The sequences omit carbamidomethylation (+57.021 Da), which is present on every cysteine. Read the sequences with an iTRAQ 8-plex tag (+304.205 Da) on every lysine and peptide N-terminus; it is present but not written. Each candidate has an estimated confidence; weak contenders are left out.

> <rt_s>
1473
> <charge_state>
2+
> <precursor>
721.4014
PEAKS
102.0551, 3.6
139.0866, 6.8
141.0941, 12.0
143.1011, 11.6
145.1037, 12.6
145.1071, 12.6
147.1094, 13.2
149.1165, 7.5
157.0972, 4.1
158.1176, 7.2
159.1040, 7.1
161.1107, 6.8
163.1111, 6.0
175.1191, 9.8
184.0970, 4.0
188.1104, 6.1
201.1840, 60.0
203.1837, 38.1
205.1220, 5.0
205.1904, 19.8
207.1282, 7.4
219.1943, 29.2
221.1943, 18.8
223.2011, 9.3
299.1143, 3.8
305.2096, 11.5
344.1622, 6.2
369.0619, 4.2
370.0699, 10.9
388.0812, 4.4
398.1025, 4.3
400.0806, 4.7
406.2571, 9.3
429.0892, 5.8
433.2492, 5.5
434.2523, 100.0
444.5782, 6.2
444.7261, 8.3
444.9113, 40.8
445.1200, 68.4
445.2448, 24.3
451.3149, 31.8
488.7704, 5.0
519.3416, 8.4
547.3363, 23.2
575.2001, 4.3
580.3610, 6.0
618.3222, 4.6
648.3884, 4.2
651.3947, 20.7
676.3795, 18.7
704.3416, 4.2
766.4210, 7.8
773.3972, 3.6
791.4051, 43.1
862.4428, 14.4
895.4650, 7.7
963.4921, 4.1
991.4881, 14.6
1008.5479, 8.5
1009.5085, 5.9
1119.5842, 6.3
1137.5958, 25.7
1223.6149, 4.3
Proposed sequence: ELEDAEK, likely; else EIEDAEK, unlikely
These differ only by I and L, which have the same mass.
Peak annotations for the first candidate: 102.0551: imm(E), 305.2096: cleaved tag, 406.2571: a1, 434.2523: b1, 451.3149: y1, 519.3416: a2, 547.3363: b2, 580.3610: y2, 648.3884: a3, 651.3947: y3, 676.3795: b3, 766.4210: y4, 773.3972: b4-H2O, 791.4051: b4, 862.4428: b5, 895.4650: y5, 963.4921: a6, 991.4881: b6, 1008.5479: y6

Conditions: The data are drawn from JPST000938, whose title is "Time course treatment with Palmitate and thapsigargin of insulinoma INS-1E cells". Taxon: Rattus rattus. Conditions of this sample: material: INS-1E insulinoma cells; strain: INS-1E. Proteins were proteolysed with trypsin. The instrument was LTQ Orbitrap Velos, and the fragmentation method was HCD.